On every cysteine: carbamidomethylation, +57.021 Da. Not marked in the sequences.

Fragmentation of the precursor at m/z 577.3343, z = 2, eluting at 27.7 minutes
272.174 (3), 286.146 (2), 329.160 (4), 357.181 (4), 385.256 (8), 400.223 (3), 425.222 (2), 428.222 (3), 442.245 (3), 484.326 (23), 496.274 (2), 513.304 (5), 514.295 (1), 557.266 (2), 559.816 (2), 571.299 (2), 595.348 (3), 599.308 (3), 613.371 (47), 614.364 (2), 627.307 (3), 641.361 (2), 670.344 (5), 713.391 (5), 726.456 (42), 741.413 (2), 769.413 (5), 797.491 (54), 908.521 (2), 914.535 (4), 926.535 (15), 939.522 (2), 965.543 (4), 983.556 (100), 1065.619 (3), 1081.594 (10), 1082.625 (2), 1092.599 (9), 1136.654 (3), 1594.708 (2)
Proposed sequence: AVGEALEVIPR (prob. 99%)
Formula: C51H88N14O16 | Monoisotopic mass: 1152.6503 Da | Cleavages seen: 9 of 10 | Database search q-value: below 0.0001
Peaks accounted for:
| m/z | ion |
|---|---|
| 983.556 | y9 |
| 797.491 | y7 |
| 613.371 | y5 |
| 726.456 | y6 |
| 484.326 | y4 |
| 926.535 | y8 |
| 385.256 | y3 |
| 670.344 | b7 |
| 769.413 | b8 |
| 965.543 | y9-H2O |
| 357.181 | b4 |
| 272.174 | y2 |
| 908.521 | y8-H2O |
| 1082.625 | y10 |
| 741.413 | a8 |

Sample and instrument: The origin of the sample is Phytophthora nicotianae. The digesting enzyme was trypsin. Recorded on timsTOF Pro.